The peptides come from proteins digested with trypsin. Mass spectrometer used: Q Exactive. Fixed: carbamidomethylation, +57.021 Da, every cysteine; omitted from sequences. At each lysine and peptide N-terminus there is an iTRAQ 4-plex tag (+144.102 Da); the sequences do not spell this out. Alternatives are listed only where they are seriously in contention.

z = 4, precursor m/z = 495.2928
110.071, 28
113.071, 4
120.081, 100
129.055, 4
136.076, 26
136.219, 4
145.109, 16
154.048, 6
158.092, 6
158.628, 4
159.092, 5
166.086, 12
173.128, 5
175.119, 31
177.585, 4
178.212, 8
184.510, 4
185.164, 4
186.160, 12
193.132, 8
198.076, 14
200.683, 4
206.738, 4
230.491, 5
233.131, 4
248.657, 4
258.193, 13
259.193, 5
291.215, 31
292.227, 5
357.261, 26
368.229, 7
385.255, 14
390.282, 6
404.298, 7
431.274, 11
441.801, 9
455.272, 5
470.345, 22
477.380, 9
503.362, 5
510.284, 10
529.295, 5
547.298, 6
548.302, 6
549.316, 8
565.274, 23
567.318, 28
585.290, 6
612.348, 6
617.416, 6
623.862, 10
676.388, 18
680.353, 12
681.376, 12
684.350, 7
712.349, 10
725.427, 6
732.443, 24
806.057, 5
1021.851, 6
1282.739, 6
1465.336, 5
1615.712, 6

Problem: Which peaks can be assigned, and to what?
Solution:
110.071: imm H
120.081: imm F
145.109: whole tag
158.092: y1-17
175.119: y1
193.132: y3^2
258.193: b1
357.261: b2
368.229: y3-17
385.255: y3
470.345: b3
567.318: y10^2
617.416: b4
623.862: y11^2
676.388: y6
681.376: y12^2
732.443: b5

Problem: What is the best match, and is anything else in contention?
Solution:
1. IVIFDLFGPRPGHPLR (confidence 99%)

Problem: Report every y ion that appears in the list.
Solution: y1, y3, y6, y10, y11 and y12.

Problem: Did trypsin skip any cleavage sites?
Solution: None present.

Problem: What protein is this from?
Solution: Glycerophosphodiester phosphodiesterase domain-containing protein 4 (Gdpd4, Q3TT99), residues 403 to 418.

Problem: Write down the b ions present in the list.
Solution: b1, b2, b3, b4 and b5.